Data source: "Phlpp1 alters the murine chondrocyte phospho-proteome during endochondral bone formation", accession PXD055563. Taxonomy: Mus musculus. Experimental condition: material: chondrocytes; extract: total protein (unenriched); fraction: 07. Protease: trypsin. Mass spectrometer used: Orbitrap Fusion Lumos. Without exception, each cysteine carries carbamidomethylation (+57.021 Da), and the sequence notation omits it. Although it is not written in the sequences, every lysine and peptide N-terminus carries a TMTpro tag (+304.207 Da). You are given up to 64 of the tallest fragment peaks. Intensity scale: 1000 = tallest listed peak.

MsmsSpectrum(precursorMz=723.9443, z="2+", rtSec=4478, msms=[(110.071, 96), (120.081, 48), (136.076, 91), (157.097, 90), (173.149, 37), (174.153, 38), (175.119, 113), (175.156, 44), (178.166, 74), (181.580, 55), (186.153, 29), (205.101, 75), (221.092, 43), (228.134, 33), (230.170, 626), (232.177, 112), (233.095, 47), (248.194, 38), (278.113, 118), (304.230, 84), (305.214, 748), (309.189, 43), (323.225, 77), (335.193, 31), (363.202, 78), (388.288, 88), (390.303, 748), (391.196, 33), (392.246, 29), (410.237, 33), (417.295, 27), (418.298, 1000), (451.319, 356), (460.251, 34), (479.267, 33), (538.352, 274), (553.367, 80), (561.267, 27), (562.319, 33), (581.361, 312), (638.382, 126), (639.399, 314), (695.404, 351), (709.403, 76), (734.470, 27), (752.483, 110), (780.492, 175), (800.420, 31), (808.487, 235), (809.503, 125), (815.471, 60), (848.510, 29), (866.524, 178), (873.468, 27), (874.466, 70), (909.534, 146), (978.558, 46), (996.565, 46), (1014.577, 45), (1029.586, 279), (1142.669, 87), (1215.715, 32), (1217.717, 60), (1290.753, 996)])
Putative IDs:
#1 IYGGLTSK, near certain, 99%
Chemical formula: C54[13C]14H113N11[15N]4O18 | Mass error: +0.1 ppm | Backbone bonds with an ion: 7 of 7 | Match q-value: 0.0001 | Taxon: Mus musculus | Residues whose order the peaks leave open: none
Peaks accounted for: b1 (418.298) | a1 (390.303) | whole tag (305.214) | y1 (451.319) | b4 (695.404) | y3 (639.399) | b2 (581.361) | y7 (1029.586) | y2 (538.352) | b5 (808.487) | y6 (866.524) | a5 (780.492) | b6 (909.534) | b3 (638.382) | y5 (809.503) | int. YGG (278.113) | y4 (752.483) | immonium Y (136.076) | a2 (553.367) | b7-H2O (978.558) | b7 (996.565) | int. YG (221.092) | int. GGL (228.134) | int. YGGL (391.196) | y6-H2O (848.510) | y4-H2O (734.470)